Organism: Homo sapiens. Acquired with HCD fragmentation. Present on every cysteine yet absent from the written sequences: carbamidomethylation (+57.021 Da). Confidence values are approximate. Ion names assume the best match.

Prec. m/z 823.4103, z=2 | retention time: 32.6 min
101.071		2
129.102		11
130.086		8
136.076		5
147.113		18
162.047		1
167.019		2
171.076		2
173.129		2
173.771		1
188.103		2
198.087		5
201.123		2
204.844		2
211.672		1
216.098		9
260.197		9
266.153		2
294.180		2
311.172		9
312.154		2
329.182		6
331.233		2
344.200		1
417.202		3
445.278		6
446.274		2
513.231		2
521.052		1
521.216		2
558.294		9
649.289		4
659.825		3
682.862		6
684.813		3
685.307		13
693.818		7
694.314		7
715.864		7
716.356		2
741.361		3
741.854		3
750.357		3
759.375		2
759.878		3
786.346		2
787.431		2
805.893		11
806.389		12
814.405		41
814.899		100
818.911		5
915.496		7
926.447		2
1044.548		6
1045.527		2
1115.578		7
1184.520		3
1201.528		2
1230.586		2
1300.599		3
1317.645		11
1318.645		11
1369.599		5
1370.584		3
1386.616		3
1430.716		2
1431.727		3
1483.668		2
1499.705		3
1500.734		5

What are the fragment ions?
147.113  y(1) +K
260.197  y(2) +L
331.233  y(3) +A
445.278  y(4) +N
787.431  y(7) +RGE
915.496  y(8) +Q
1044.548  y(9) +E
1115.578  y(10) +A
558.294  y(10)²⁺
1230.586  y(11) +D
1317.645  y(12) +S
1430.716  y(13) +I
715.864  y(13)²⁺
759.375  y(14)²⁺ +S
216.098  b(2) +QS
329.182  b(3) +I
1201.528  b(11)
1386.616  b(13) +NA
693.818  b(13)²⁺
1499.705  b(14) +L
750.357  b(14)²⁺
129.102  y(1)-H2O
130.086  y(1)-NH3
1300.599  y(12)-NH3
1500.734  y(14)-NH3
198.087  b(2)-H2O
311.172  b(3)-H2O
312.154  b(3)-NH3
513.231  b(5)-H2O
1184.520  b(11)-NH3
649.289  b(12)-H2O²⁺
1369.599  b(13)-NH3
684.813  b(13)-H2O²⁺
685.307  b(13)-NH3²⁺
741.361  b(14)-H2O²⁺
741.854  b(14)-NH3²⁺
101.071  a(1)
188.103  a(2)
814.405  prec-H2O²⁺
814.899  prec-NH3²⁺
173.129  int(SI-CO)
201.123  int(SI)
694.314  b(13)²⁺+i
759.878  y(14)²⁺+i
1318.645  y(12)+i
1431.727  y(13)+i

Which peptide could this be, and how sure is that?
QSISDAEQRGENALK
Probability: 0.99